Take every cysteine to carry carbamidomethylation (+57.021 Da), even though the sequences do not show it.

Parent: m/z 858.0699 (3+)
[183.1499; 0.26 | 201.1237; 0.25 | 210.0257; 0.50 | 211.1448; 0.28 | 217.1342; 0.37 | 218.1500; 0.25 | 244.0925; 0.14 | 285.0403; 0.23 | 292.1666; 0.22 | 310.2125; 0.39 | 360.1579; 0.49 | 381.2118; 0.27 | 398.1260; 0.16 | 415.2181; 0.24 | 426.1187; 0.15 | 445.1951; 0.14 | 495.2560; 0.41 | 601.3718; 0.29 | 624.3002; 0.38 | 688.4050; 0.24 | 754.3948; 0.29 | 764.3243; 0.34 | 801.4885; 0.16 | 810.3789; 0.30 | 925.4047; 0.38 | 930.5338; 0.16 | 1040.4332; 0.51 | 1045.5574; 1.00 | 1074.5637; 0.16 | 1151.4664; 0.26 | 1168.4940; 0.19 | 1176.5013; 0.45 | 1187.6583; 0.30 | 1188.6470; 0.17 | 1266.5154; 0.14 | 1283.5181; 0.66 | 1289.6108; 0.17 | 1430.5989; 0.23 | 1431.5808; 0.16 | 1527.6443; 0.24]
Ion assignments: b9 at 1045.5574 | y10 at 1283.5181 | y8 at 1040.4332 | internal DPF at 360.1579 | y4 at 495.2560 | internal PIV at 310.2125 | y7 at 925.4047 | y5 at 624.3002 | y12^2 at 764.3243 | y6 at 810.3789 | b5 at 601.3718 | internal PI at 211.1448 | y3 at 381.2118 | internal PI-CO at 183.1499 | y9-NH3 at 1151.4664 | y2 at 218.1500 | y2-NH3 at 201.1237 | y12 at 1527.6443 | b6 at 688.4050 | y11 at 1430.5989 | b2 at 292.1666 | y9 at 1168.4940 | b7 at 801.4885 | b8 at 930.5338 | internal DQ at 244.0925 | internal SIED at 445.1951
Likeliest peptide: KYPIVSIEDPFDQDDWENYAK
Certainty: 0.99
Modifications: none
Calculated mass: 2571.1805 Da
Explained intensity: 71%
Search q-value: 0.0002

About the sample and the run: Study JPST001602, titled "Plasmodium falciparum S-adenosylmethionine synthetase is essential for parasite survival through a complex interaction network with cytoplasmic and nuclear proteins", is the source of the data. Sample conditions: organism: Plasmodium falciparum; strain: NF54; extract: streptavidin pull-down of biotinylated proteins; method: nanoLC-MS/MS Orbitrap Exploris 480 DDA positive mode. The sample was digested using trypsin. Note that fragmentation was by HCD.